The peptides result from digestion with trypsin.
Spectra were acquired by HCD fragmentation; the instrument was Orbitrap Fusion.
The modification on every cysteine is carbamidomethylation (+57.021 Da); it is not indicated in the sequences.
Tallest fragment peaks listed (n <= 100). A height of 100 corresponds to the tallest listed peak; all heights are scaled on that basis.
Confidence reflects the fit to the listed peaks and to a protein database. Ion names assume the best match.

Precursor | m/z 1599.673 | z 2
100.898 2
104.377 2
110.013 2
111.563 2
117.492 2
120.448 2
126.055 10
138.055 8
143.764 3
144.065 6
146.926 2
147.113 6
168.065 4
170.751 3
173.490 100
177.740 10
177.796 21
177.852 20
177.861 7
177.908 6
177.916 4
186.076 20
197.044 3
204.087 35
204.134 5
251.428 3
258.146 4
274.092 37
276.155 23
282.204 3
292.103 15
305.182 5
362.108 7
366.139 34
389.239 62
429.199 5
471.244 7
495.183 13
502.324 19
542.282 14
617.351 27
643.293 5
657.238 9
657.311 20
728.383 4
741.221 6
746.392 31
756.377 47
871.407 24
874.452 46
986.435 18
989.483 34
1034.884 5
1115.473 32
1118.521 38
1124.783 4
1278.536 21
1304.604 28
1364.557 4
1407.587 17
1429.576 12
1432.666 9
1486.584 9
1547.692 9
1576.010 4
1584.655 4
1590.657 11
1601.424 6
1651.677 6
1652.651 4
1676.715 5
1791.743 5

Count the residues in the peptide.
It has 27 residues.

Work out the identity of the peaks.
mz,ion
147.113,y1
276.155,y2
389.239,y3
502.324,y4
617.351,y5
746.392,y6
874.452,y8
989.483,y9
1118.521,y10
1304.604,y11
1432.666,y12
1547.692,y13
1676.715,y14
1791.743,y15
1364.557,y23(2+)
1486.584,y25(2+)
471.244,b4
542.282,b5
657.311,b6
756.377,b7
871.407,b8
986.435,b9
1115.473,b10
1278.536,b11
1407.587,b12
258.146,y2-H2O
728.383,y6-H2O
1590.657,precursor-H2O(2+)
429.199,internal-LDEA

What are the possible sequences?
ILDEADVDDEYEDEDQWEDGAEDILEK
Confidence in the match: 0.99
Also possible: -